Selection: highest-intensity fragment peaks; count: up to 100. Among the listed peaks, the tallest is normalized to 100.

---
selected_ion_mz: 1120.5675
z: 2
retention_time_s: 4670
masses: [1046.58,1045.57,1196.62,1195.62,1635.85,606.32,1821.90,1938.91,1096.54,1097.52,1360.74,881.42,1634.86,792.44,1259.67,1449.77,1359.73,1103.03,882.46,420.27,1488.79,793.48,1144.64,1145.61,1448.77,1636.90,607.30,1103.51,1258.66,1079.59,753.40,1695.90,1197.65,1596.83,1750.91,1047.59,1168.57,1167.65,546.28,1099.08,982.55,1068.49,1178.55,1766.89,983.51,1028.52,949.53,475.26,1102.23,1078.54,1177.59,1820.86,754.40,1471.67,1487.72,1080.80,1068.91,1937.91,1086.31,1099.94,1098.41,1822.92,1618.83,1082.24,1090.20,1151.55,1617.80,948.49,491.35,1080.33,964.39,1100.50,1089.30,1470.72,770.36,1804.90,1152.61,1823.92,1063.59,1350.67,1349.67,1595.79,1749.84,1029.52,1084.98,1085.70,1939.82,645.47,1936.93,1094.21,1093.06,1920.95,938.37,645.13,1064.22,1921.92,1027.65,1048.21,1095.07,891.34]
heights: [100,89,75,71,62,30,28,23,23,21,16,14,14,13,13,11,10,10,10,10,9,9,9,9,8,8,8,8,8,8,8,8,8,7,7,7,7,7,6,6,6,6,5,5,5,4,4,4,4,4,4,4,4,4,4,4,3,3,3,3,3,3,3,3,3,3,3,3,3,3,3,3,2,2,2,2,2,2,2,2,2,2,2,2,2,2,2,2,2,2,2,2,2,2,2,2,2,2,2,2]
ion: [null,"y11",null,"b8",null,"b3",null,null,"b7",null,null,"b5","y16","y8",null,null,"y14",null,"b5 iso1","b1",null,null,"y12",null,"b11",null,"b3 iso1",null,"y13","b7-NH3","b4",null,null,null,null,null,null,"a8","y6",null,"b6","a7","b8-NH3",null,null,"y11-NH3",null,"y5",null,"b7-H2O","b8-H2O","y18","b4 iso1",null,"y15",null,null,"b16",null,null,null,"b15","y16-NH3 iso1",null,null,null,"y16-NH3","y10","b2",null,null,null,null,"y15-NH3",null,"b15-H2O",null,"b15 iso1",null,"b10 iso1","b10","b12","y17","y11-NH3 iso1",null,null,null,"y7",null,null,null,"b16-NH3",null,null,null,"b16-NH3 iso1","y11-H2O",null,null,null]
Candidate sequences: {"(tmtpro)-DADFQTNVPGVFVAGDAGR": 0.99}
Mods: a TMTpro tag on the N-terminus; Molecular formula: C92[13C]7H151N25[15N]2O32; Monoisotopic mass: 2239.1194 Da; Precursor mass error: +0.5 ppm; Matched intensity: 45%; Taxon: Streptomyces formicae; Precursor neutral mass: 2239.120 Da

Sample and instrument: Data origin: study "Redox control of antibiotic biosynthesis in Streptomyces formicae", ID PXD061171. Taxon: Streptomyces formicae. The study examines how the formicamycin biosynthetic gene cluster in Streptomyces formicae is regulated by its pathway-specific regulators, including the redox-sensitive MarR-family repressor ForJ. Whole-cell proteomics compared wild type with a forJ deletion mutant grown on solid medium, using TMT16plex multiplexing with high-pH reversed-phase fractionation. Sample details: material: whole-cell biomass; medium: SFM agar; time: 5 days growth. For digestion, trypsin was used. The fragmentation method was CID, and the measurements were made on Orbitrap Eclipse. Fragments were measured at unit resolution, so match them within 0.5 m/z.